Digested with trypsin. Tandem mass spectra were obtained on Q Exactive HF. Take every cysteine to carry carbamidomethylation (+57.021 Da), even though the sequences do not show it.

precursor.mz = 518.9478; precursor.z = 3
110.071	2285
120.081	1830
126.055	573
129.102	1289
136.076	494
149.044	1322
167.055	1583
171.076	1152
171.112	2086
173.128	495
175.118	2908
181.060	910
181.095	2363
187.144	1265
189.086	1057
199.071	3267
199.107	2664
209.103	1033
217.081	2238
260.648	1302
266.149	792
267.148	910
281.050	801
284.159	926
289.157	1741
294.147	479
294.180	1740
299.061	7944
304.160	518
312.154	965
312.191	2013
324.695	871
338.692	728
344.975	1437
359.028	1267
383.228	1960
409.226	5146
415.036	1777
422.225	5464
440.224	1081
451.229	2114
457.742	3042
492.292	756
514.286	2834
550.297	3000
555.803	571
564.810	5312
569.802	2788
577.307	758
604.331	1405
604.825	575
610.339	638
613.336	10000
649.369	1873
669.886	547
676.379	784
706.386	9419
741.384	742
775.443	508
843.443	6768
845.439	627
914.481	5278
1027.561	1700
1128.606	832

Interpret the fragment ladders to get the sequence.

Precursor m/z 518.9478 at 3+ works out to 1553.822 Da neutral mass.

y ions: C-terminus first, starting mass water plus a proton (19.018):
y1 175.118: +156.100 = R
y2 304.160: +129.042 = E
y3 451.229: +147.069 = F
y4 550.297: +99.068 = V
y5 649.369: +99.072 = V
y6 706.386: +57.017 = G
y7 843.443: +137.057 = H
y8 914.481: +71.038 = A
y9 1027.561: +113.080 = L/I
y10 1128.606: +101.045 = T
End of the y ladder to MH+: 426.22 = a gap of unknown composition

From these steps alone: [426.22 Da]TLAHGVVFER. L = Leu or Ile.

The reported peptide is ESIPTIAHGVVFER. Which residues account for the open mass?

- ESIP: calculated 426.211, observed 426.22
Calculated mass 1553.820 Da; observed 1553.822 Da.

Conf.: 0.99
Ion assignments: 110.071 imm(H); 120.081 imm(F); 171.112 int(PT-CO); 175.118 y1; 181.095 int(PT-H2O); 189.086 a2; 199.071 b2-H2O; 199.107 int(PT); 209.103 int(AH); 217.081 b2; 294.180 int(IPT-H2O); 304.160 y2; 312.154 b3-H2O; 312.191 int(IPT); 383.228 int(PTIA); 409.226 y11^3+; 422.225 y7^2+; 451.229 y3; 457.742 y8^2+; 514.286 y9^2+; 550.297 y4; 555.803 y10-H2O^2+; 564.810 y10^2+; 577.307 int(PTIAHG); 604.331 y11-H2O^2+; 604.825 y11-NH3^2+; 613.336 y11^2+; 649.369 y5; 706.386 y6; 843.443 y7; 914.481 y8; 1027.561 y9; 1128.606 y10